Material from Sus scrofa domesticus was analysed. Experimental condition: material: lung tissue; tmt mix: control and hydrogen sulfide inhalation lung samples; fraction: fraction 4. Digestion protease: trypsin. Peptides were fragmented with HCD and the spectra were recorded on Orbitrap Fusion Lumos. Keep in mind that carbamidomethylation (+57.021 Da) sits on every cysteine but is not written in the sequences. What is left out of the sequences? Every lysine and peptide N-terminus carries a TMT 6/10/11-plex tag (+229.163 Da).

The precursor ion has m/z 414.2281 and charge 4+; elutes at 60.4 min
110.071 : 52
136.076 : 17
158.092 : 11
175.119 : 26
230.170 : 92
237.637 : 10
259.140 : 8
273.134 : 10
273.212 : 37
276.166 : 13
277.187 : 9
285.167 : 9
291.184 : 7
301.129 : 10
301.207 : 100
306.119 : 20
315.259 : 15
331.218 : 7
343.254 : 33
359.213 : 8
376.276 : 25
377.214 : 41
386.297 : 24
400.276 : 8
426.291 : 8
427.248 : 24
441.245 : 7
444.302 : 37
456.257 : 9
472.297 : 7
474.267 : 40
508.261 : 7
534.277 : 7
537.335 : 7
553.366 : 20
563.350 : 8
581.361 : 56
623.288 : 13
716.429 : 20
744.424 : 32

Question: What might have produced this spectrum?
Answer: LTHYHEGLPTTR
Match probability: 99%
Could also be: n/a

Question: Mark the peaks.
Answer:
110.071 → immonium H
136.076 → immonium Y
158.092 → y1-NH3
175.119 → y1
230.170 → whole tag
237.637 → y4++
259.140 → y2-NH3
273.134 → internal HY-CO
276.166 → y2
291.184 → b3++
301.129 → internal HY
315.259 → a1
343.254 → b1
377.214 → y3
426.291 → b2-H2O
441.245 → b5++
444.302 → b2
456.257 → y4-H2O
474.267 → y4
534.277 → b7++
553.366 → a3
563.350 → b3-H2O
581.361 → b3
716.429 → a4
744.424 → b4

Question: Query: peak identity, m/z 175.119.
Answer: The annotation at m/z 175.119 is y1, which stands for the last residue (R), charge 1+.

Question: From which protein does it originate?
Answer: procollagen-lysine 5-dioxygenase (PLOD3, A0A8D0LU91), residues 722 to 733; the same sequence is also encoded elsewhere (other genes: 2).

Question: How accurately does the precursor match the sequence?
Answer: The m/z calculates to 414.2282, so the error is -0.3 ppm.